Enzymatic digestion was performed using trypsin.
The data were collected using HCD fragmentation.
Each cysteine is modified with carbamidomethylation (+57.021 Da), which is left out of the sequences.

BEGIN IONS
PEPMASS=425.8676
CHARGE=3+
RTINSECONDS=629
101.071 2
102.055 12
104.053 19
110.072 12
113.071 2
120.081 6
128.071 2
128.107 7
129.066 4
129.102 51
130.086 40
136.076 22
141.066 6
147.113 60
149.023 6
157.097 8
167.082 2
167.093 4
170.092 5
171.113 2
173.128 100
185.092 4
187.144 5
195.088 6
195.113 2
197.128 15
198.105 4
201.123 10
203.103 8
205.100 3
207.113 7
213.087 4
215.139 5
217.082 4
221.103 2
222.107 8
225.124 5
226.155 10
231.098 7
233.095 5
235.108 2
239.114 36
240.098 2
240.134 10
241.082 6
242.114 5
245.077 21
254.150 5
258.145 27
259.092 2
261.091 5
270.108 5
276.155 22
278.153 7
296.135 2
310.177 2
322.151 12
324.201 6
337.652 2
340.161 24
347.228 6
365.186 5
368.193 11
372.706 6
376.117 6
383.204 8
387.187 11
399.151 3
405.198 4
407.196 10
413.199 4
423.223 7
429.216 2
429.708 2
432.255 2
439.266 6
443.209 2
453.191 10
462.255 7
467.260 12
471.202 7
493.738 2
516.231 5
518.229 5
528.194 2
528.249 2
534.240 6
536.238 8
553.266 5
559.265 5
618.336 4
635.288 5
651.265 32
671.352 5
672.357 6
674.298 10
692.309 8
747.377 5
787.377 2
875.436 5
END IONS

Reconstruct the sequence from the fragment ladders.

The precursor sits at m/z 425.8676 with charge 3+, so the neutral mass is 1274.581 Da.

From the C-terminus, the y series, with water plus one proton (19.018) as its origin:
y1 147.113: +128.095 = K
y2 276.155: +129.042 = E
y3 405.198: +129.043 = E
y4 534.240: +129.042 = E
y5 635.288: +101.048 = T
y6 692.309: +57.021 = G
MH+ minus the last y ion: 583.28 = a stretch of undetermined residues

b ladder (N-terminus first), start = proton (1.007):
b2 239.114: +238.107 = tentatively H + T, order unknown
b3 340.161: +101.047 = T
b4 471.202: +131.041 = M

From b 471.202, y 692.309 and the neutral mass: 113.08 = L/I

That gives <gap 238.107>TMLGTEEEK; these steps do not settle the rest. L stands for leucine or isoleucine, which have the same mass.

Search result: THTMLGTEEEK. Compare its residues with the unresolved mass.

238.107 Da is TH, whose residues add up to 238.107.
Total: 1274.581 Da calculated, 1274.581 Da from the precursor.

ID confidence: 0.99
What each peak is: 147.113 [y1 +K] | 276.155 [y2 +E] | 405.198 [y3 +E] | 203.103 [y3(2+)] | 534.240 [y4 +E] | 635.288 [y5 +T] | 692.309 [y6 +G] | 239.114 [b2 +TH] | 340.161 [b3 +T] | 471.202 [b4 +M] | 129.102 [y1-H2O] | 130.086 [y1-NH3] | 258.145 [y2-H2O] | 387.187 [y3-H2O] | 516.231 [y4-H2O] | 674.298 [y6-H2O] | 337.652 [y6-H2O(2+)] | 787.377 [y7-H2O] | 221.103 [b2-H2O] | 322.151 [b3-H2O] | 453.191 [b4-H2O] | 443.209 [a4] | 102.055 [imm E] | 104.053 [imm M] | 110.072 [imm H]